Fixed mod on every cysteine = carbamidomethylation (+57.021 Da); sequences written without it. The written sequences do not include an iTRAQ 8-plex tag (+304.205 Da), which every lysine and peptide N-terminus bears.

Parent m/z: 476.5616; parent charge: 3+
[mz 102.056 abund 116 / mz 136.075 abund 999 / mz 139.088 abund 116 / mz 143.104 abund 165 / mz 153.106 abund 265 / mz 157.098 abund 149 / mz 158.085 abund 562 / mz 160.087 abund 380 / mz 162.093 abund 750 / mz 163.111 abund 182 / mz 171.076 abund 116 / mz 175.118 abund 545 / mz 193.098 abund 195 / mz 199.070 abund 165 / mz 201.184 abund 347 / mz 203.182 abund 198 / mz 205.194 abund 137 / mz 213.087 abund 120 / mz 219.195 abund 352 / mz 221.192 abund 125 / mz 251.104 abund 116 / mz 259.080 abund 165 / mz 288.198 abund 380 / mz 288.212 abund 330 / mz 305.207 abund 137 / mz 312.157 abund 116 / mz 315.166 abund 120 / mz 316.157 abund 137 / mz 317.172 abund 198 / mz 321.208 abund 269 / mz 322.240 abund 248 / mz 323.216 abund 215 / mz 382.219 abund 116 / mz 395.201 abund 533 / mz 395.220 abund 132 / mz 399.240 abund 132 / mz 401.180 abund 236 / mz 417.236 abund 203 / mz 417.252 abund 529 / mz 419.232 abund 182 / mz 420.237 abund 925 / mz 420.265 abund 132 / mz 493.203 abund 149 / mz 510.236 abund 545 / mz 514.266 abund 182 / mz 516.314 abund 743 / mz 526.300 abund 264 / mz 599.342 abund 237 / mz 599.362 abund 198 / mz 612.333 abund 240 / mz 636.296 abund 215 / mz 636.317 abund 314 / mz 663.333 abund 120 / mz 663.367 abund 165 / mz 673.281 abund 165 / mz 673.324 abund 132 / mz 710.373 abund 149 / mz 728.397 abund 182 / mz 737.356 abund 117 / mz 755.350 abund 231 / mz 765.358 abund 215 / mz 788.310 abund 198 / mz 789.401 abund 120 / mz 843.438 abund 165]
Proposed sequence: DGYDYDGYR - 0.90
Modifications: only the fixed ones
Calculated monoisotopic mass: 1426.6308 Da
Assigned peaks:
| m/z | ion |
|---|---|
| 175.118 | y(1) +R |
| 395.201 | y(3) +GY |
| 510.236 | y(4) +D |
| 673.281 | y(5) +Y |
| 788.310 | y(6) +D |
| 420.237 | b(1) +D |
| 755.350 | b(4) +GYD |
| 493.203 | y(4)-NH3 |
| 612.333 | a(3) |
| 136.075 | immonium Y |

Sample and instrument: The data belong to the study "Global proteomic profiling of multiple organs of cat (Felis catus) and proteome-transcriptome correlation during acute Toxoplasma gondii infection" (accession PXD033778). The sample was prepared from Felis catus. Conditions of this sample: time: 7 days post-infection. Digestion enzyme: trypsin. Instrument: TripleTOF 5600.